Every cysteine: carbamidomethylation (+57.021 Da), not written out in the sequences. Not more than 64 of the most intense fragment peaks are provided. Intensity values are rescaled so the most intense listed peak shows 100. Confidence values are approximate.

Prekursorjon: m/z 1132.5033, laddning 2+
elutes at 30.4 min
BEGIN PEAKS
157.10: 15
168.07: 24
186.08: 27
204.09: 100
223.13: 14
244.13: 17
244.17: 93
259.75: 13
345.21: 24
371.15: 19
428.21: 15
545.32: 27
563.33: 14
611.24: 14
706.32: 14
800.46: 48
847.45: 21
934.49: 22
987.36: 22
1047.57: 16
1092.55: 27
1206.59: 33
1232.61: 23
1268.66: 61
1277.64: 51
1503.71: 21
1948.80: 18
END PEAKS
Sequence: SPADSGNDQDANGTSSSQLSTPK, probability 90%
Molecular formula: C88H142N28O42 | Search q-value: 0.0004 | Neutral mass: 2262.992 Da
Labelled peaks:
m/z 157.10: a2
m/z 244.17: y2
m/z 345.21: y3
m/z 371.15: b4
m/z 545.32: y5
m/z 611.24: b7-H2O
m/z 847.45: y8
m/z 934.49: y9
m/z 987.36: b10
m/z 1092.55: y11
m/z 1206.59: y12
m/z 1277.64: y13
m/z 1503.71: y15-NH3

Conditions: The sample is from Mus musculus. Recorded for this sample: material: whole brain; genotype: microglia-specific Grb2 knockout (Cx3cr1-Cre Grb2 fl/fl); health: hydrocephalus. Proteins were proteolysed with trypsin. Setup: Q Exactive Plus, HCD.